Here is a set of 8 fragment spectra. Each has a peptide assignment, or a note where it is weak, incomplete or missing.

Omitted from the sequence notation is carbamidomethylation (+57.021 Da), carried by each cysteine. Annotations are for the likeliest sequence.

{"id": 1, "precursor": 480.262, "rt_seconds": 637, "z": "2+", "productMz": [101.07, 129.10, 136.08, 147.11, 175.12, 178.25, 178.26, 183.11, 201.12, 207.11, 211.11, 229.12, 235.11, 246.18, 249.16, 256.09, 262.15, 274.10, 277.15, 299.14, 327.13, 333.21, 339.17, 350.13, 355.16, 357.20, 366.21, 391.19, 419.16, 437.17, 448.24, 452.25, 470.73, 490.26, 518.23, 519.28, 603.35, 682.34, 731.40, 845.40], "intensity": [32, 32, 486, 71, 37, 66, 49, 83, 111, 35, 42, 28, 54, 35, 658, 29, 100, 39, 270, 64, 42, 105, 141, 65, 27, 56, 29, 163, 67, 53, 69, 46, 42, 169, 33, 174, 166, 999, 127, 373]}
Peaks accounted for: 175.12 = y1, 262.15 = y2, 490.26 = y4, 603.35 = y5, 731.40 = y6, 366.21 = y6^2, 229.12 = b2, 357.20 = y6-H2O^2, 211.11 = b2-H2O, 339.17 = b3-H2O, 452.25 = b4-H2O, 201.12 = a2, 101.07 = imm Q
Matches:
1) EVQIEVSR | high, 85%
2) something else | very low, 15%
Residues the ladder does not order: E1-V2, E5-V6

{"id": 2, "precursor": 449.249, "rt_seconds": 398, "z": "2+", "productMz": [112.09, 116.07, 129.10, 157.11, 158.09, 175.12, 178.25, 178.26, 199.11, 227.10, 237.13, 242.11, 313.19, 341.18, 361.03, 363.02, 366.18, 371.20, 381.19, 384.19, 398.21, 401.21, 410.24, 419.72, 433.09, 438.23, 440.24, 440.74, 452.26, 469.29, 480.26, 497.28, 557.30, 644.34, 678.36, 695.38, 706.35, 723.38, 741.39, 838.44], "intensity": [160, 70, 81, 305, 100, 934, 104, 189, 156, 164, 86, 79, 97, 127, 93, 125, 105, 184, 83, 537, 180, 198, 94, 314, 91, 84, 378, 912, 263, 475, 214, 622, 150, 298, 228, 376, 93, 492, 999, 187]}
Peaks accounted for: no ion series assigned
Matches: no peptide assigned

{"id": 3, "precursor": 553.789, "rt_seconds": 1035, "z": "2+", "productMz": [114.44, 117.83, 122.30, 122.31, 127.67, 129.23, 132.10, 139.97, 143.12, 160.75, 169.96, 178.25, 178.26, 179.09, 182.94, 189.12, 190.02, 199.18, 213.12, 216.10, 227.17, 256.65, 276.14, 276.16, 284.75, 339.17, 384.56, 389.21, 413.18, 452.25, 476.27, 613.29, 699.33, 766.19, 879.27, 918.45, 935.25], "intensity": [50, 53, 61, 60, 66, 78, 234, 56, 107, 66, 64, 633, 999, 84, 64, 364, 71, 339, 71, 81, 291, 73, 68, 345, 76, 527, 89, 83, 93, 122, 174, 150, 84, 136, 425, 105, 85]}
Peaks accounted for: 132.10 = y1, 189.12 = y2, 276.16 = y3, 476.27 = y5, 918.45 = b10, 413.18 = b5-H2O, 613.29 = b7-H2O
Matches:
1) SGNTASLTVSGL | high, 85%
2) something else | very low, 15%
Specificity: one end was not made by the enzyme
Residues the ladder does not order: S1-L7, T8-V9

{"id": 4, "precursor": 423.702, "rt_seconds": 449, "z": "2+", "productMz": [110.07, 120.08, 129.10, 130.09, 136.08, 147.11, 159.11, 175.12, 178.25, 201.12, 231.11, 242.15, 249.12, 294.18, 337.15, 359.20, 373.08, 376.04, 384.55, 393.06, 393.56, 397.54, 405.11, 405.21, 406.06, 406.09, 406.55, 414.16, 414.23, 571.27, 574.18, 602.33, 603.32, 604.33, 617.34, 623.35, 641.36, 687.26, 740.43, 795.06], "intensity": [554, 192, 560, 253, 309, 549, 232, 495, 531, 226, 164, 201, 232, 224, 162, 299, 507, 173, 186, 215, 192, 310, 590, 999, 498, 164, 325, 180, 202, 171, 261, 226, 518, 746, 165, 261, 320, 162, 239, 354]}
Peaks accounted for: no ion series assigned
Matches: no peptide assigned

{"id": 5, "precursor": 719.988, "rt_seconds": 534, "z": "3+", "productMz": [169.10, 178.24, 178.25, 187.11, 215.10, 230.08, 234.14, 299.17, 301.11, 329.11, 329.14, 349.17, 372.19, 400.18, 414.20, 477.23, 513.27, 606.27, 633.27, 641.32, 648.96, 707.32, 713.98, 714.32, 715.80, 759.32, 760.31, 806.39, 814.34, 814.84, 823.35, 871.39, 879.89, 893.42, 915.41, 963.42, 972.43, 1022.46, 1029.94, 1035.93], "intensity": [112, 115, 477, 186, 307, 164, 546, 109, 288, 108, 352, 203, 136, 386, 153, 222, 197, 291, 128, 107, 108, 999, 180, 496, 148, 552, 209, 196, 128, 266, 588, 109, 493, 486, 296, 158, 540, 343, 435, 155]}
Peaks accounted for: 234.14 = y2, 349.17 = y3, 477.23 = y4, 606.27 = y5, 707.32 = y6, 806.39 = y7, 893.42 = y8, 715.80 = y13^2, 759.32 = y14^2, 823.35 = y15^2, 879.89 = y16^2, 915.41 = y17^2, 972.43 = y18^2, 1029.94 = y19^2, 215.10 = b2, 329.14 = b3, 400.18 = b4, 513.27 = b5, 641.32 = b6, 814.34 = y15-H2O^2, 814.84 = y15-NH3^2, 963.42 = y18-H2O^2, 187.11 = a2, 372.19 = a4, 713.98 = p-H2O^3, 714.32 = p-NH3^3, 230.08 = DN internal, 299.17 = NAL internal, 301.11 = DNA internal, 414.20 = DNAL internal
Matches:
1) VDNALQSGNSQESVTEQDSK with a sodium ion in place of a proton (+21.982 Da) (unlocalised) | high, 90%

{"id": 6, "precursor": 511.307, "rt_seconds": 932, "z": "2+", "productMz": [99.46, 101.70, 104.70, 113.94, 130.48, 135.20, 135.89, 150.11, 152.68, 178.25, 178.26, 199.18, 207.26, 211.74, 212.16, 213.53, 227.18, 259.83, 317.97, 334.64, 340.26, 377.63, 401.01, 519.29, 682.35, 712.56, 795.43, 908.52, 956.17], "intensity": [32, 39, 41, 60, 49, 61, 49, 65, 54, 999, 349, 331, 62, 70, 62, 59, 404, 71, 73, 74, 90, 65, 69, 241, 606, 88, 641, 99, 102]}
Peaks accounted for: 682.35 = y6, 795.43 = y7, 908.52 = y8, 227.18 = b2, 340.26 = b3, 199.18 = a2
Matches:
1) ILLTFSTGR[Methyl] | very low, 35%
2) something else | moderate, 65%

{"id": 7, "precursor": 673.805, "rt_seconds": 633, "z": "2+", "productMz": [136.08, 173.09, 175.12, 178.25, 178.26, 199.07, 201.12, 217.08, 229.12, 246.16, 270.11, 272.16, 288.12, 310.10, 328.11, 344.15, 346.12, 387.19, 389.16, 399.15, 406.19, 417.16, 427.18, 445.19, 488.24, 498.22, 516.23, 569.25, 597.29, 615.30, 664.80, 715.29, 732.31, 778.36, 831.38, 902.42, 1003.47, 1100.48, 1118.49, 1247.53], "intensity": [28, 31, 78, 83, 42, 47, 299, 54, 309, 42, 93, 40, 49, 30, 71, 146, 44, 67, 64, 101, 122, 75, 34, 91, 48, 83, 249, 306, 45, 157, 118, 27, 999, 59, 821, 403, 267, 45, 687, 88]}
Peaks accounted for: no ion series assigned
Matches: not identified

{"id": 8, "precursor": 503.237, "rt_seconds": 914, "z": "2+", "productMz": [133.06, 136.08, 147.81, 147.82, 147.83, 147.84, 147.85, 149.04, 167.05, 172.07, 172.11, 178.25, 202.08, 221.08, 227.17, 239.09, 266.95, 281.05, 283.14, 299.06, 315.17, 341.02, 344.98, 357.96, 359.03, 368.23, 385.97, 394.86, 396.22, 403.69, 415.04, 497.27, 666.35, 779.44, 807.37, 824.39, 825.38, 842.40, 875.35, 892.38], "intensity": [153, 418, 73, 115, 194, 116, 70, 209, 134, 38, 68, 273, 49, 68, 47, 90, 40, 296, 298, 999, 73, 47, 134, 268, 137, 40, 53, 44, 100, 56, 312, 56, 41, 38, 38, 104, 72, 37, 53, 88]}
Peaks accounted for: 133.06 = y1, 202.08 = b2, 315.17 = b3
Matches:
1) NSLLGMEGAN | low, 45%
2) something else | low, 55%

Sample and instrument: Organism of origin: Homo sapiens. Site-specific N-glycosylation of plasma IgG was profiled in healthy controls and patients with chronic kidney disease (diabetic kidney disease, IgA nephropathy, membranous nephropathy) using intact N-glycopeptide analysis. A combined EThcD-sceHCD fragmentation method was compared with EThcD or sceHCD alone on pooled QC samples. For digestion, trypsin was used. Fragmentation was carried out by HCD, with Orbitrap Fusion Lumos as the instrument.